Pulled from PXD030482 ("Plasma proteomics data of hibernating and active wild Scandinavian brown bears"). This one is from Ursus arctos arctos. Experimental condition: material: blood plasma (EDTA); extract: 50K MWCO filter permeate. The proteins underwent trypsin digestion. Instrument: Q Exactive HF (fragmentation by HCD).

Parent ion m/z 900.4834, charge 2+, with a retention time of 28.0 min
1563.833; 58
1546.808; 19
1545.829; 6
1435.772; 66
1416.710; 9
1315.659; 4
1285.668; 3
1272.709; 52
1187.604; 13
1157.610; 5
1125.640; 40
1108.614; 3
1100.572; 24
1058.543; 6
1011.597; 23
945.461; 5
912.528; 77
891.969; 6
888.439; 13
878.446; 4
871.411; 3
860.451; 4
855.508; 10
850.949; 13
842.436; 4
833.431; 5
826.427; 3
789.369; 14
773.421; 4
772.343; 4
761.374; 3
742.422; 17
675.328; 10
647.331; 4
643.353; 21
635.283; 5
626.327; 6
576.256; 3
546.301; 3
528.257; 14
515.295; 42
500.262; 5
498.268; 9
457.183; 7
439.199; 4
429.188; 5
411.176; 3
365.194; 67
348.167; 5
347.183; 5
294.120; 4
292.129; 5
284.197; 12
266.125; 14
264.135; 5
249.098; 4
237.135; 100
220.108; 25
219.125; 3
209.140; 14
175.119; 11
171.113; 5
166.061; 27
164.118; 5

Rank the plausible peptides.
VHQYFNVGLVQPGSVR, probability 0.99

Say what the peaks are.
237.135 (b2); 912.528 (y9); 365.194 (b3); 1435.772 (y13); 1563.833 (y14); 1272.709 (y12); 515.295 (y5); 1125.640 (y11); 1011.597 (y10); 643.353 (y6); 1546.808 (y14-NH3); 742.422 (y7); 209.140 (a2); 528.257 (b4); 266.125 (int. HQ); 789.369 (b6); 850.949 (y15 2+); 888.439 (b7); 175.119 (y1); 675.328 (b5); 855.508 (y8); 498.268 (y5-NH3); 1058.543 (b9); 891.969 (precursor-NH3 2+); 626.327 (y6-NH3); 1545.829 (y14-H2O); 264.135 (int. QY-CO); 347.183 (b3-H2O); 171.113 (int. GL); 348.167 (b3-NH3); 292.129 (int. QY); 1157.610 (b10); 500.262 (a4); 945.461 (b8); 429.188 (int. HQY); 773.421 (y14-H2O 2+); 647.331 (a5); 772.343 (b6-NH3); 842.436 (y15-NH3 2+); 439.199 (int. QYF); 1285.668 (b11); 871.411 (b7-NH3); 1108.614 (y11-NH3); 761.374 (a6); 219.125 (b2-H2O); 576.256 (int. HQYF)

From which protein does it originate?
Complement C3 (C3, A0A452SFT3, Ursus americanus), residues 1468 to 1483 (other genes whose proteins hold it: 1).

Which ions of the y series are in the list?
y1, y5, y6, y7, y8, y9, y10, y11, y12, y13, y14 and y15.